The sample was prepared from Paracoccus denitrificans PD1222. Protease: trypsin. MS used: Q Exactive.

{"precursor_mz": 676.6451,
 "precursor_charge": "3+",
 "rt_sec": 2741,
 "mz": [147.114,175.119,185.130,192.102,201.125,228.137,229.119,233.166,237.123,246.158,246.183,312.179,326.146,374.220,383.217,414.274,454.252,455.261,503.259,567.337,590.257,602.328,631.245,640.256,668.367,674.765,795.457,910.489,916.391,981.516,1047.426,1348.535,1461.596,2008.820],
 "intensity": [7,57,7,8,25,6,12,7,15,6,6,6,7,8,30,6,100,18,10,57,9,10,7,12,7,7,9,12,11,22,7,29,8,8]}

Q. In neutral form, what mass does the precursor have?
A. 2026.913 Da, i.e. (m/z − 1.00728) × 3.

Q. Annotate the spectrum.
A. 175.119: y1 | 312.179: y2 | 383.217: y3 | 454.252: y4 | 567.337: y5 | 795.457: y7 | 910.489: y8 | 981.516: y9 | 590.257: b5 | 916.391: b8 | 1047.426: b9 | 1348.535: b12 | 674.765: b12^2 | 1461.596: b13 | 237.123: a2 | 185.130: internal IA | 201.125: internal DL-CO | 229.119: internal DL | 326.146: internal TSH

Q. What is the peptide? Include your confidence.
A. YTTSHPNDMADDLIAAHR
Confidence in the match: 99%

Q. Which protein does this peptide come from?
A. tRNA-2-methylthio-N(6)-dimethylallyladenosine synthase (miaB, A1B8C4), residues 242 to 259.